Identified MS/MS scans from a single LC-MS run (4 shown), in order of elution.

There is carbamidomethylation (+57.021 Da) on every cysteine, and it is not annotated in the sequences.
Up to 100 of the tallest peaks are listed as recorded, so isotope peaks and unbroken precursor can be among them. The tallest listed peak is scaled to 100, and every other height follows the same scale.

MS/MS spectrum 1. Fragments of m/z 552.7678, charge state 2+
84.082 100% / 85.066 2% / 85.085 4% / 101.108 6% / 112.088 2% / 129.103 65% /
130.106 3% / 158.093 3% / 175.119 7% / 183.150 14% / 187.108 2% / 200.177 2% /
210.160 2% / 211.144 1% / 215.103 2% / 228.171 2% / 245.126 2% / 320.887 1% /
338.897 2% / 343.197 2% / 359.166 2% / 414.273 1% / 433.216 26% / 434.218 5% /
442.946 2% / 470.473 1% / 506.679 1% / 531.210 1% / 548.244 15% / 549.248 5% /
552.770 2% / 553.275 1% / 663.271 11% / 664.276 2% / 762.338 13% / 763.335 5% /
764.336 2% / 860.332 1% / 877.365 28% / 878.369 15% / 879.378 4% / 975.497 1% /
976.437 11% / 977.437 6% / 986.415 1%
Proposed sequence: KVDVDDGNSR (confidence 0.99)
Formula: C43H73N15O19
Share of listed intensity explained: 76%
Specificity: one end was not made by the enzyme
Fragment matches:
175.119 → y(1)+
433.216 → y(4)+
548.244 → y(5)+
663.271 → y(6)+
762.338 → y(7)+
877.365 → y(8)+
976.437 → y(9)+
228.171 → b(2)+
343.197 → b(3)+
158.093 → y(1)-NH3+
245.126 → y(2)-NH3+
359.166 → y(3)-NH3+
860.332 → y(8)-NH3+
210.160 → b(2)-H2O+
211.144 → b(2)-NH3+
101.108 → a(1)+
200.177 → a(2)+
552.770 → p++
187.108 → int. VD-CO
215.103 → int. VD
84.082 → K-NH3 immonium
112.088 → R-NH3 immonium
85.085 → K-NH3 immonium isotope
434.218 → y(4)+ isotope
549.248 → y(5)+ isotope
553.275 → p++ isotope
664.276 → y(6)+ isotope
763.335 → y(7)+ isotope
764.336 → y(7)+ 2nd isotope
878.369 → y(8)+ isotope
879.378 → y(8)+ 2nd isotope
977.437 → y(9)+ isotope

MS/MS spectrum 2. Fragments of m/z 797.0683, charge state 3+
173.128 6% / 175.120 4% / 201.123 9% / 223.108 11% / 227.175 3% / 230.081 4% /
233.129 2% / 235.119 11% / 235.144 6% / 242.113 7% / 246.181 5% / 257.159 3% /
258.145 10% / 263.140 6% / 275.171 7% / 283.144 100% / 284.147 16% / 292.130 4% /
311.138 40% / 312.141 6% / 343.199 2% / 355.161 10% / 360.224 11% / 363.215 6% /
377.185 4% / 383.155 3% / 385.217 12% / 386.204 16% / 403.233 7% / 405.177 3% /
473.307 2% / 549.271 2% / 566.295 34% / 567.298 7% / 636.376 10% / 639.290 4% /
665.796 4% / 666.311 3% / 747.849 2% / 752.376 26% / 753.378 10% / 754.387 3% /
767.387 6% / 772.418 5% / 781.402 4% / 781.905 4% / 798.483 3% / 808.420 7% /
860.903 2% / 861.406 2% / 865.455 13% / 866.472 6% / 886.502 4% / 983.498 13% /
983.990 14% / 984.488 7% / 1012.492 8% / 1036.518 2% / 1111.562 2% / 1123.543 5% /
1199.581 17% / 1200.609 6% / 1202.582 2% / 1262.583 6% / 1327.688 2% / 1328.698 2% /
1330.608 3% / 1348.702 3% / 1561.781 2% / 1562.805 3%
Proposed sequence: FYLPGSYPHKYEVGDYLNVK (confidence 0.99)
Formula: C115H161N25O31
Share of listed intensity explained: 47%
Specificity: one end was not made by the enzyme
Fragment matches:
246.181 → y(2)+
360.224 → y(3)+
473.307 → y(4)+
636.376 → y(5)+
808.420 → y(7)+
1036.518 → y(9)+
1199.581 → y(10)+
1327.688 → y(11)+
1561.781 → y(13)+
781.402 → y(13)++
983.498 → y(17)++
311.138 → b(2)+
343.199 → y(3)-NH3+
283.144 → a(2)+
235.119 → int. PH
242.113 → int. PGS
363.215 → int. PHK
405.177 → int. PGSY
639.290 → int. PGSYPH
754.387 → int. PHKYEV
284.147 → a(2)+ isotope
312.141 → b(2)+ isotope
781.905 → y(13)++ isotope
1328.698 → y(11)+ isotope

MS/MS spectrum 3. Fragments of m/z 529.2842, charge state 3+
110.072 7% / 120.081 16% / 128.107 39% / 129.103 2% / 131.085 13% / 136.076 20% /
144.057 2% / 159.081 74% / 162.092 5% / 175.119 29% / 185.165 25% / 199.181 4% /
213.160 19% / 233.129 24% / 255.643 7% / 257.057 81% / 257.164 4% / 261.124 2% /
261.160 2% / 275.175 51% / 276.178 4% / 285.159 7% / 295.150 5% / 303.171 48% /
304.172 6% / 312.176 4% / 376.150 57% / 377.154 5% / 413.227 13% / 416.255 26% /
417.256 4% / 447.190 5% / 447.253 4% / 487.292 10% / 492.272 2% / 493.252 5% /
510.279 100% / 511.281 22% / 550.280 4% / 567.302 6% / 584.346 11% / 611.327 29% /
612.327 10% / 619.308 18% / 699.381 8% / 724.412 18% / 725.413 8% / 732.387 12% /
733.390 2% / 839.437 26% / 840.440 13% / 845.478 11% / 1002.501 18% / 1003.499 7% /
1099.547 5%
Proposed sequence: [+42.0106]-LFLAPYDLTPTHR (confidence 0.85) / another sequence or form (confidence 0.15)
Formula: C75H112N18O20
Share of listed intensity explained: 70%
Fragment matches:
175.119 → y(1)+
312.176 → y(2)+
413.227 → y(3)+
510.279 → y(4)+
255.643 → y(4)++
611.327 → y(5)+
724.412 → y(6)+
839.437 → y(7)+
1002.501 → y(8)+
1099.547 → y(9)+
550.280 → y(9)++
303.171 → b(2)+
416.255 → b(3)+
487.292 → b(4)+
584.346 → b(5)+
295.150 → y(2)-NH3+
492.272 → y(4)-H2O+
493.252 → y(4)-NH3+
285.159 → b(2)-H2O+
128.107 → a(1)+
275.175 → a(2)+
233.129 → int. PY-CO
261.124 → int. PY
261.160 → int. FL
376.150 → int. PYD
447.190 → int. APYD
110.072 → H immonium
120.081 → F immonium
136.076 → Y immonium
276.178 → a(2)+ isotope
304.172 → b(2)+ isotope
377.154 → int. PYD isotope
417.256 → b(3)+ isotope
511.281 → y(4)+ isotope
612.327 → y(5)+ isotope
725.413 → y(6)+ isotope
840.440 → y(7)+ isotope
1003.499 → y(8)+ isotope

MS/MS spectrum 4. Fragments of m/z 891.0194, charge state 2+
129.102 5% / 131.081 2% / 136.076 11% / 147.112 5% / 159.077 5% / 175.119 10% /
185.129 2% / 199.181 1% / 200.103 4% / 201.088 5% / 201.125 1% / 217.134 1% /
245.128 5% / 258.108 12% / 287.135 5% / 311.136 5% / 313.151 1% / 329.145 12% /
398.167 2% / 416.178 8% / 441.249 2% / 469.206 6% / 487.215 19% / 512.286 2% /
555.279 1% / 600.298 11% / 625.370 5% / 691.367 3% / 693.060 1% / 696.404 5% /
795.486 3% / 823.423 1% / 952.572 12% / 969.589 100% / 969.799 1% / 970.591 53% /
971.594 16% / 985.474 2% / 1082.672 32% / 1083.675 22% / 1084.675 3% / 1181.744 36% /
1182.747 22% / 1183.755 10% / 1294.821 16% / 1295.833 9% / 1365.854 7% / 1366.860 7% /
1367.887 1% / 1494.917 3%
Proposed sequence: SAQEAIVLPPFVALAVR (confidence 0.99)
Formula: C83H137N21O22
Share of listed intensity explained: 89%
Fragment matches:
175.119 → y(1)+
969.589 → y(9)+
1082.672 → y(10)+
1181.744 → y(11)+
1294.821 → y(12)+
1365.854 → y(13)+
1494.917 → y(14)+
159.077 → b(2)+
287.135 → b(3)+
416.178 → b(4)+
487.215 → b(5)+
600.298 → b(6)+
398.167 → b(4)-H2O+
469.206 → b(5)-H2O+
131.081 → a(2)+
185.129 → int. AI
200.103 → int. AQ
201.088 → int. EA
217.134 → int. PF-CO
245.128 → int. PF
258.108 → int. QE
311.136 → int. AQE-H2O
329.145 → int. AQE
441.249 → int. PPFV
512.286 → int. PPFVA
625.370 → int. PPFVAL
970.591 → y(9)+ isotope
971.594 → y(9)+ 2nd isotope
1083.675 → y(10)+ isotope
1084.675 → y(10)+ 2nd isotope
1182.747 → y(11)+ isotope
1183.755 → y(11)+ 2nd isotope
1295.833 → y(12)+ isotope
1366.860 → y(13)+ isotope

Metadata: The specimen is from Arabidopsis thaliana. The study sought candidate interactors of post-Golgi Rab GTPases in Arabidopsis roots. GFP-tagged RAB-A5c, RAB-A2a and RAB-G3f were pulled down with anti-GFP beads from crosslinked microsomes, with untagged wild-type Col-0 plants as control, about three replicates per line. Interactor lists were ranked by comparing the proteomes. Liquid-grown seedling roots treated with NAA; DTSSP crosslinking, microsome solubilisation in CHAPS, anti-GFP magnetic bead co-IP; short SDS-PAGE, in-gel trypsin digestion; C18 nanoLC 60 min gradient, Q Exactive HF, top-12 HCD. The sample: strain: Col-0; material: roots; treatment: naphthyl acetic acid; dose: 5 µM; time: 3 days after treatment (17 days growth); medium: 0.3x Murashige and Skoog, 1% sucrose, liquid; extract: anti-GFP co-immunoprecipitation of crosslinked microsomes. Protein cleavage by trypsin.